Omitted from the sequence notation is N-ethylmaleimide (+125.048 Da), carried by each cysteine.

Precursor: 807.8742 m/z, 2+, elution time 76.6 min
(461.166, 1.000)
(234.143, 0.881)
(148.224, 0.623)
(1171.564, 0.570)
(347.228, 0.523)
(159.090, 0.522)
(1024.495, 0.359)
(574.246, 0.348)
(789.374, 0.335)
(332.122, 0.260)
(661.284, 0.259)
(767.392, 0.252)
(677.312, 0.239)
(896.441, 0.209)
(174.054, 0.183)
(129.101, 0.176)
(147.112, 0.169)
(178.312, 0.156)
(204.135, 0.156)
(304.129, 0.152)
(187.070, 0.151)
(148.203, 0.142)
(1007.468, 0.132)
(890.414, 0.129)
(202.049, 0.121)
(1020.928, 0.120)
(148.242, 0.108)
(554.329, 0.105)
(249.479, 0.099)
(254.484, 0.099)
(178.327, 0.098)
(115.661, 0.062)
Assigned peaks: {"y1": 147.112, "y2": 204.135, "y7": 767.392, "y8": 896.441, "y9": 1024.495, "y10": 1171.564, "b2": 187.070, "y1-H2O": 129.101, "y9-NH3": 1007.468, "imm. W": 159.090}
First choice: GEAWFQEFSTEVGK
Probability: 99%
Modified residues: none | Elemental formula: C74H103N17O24 | Calculated monoisotopic mass: 1613.7362 Da | Precursor mass error: -1.4 ppm | Intensity explained: 31% | Neutral mass: 1613.734 Da

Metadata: Organisms in this study: Yarrowia lipolytica and Rhodotorula toruloides. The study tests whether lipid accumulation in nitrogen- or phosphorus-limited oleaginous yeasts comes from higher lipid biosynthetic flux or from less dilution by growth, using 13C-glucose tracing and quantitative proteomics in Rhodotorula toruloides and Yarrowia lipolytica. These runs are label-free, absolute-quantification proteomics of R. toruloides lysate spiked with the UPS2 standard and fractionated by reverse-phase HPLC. Conditions of this sample: strain: IFO0880; material: cells; method: label-free data-dependent acquisition, Orbitrap Fusion Lumos. Digestion: trypsin. Fragmented using HCD.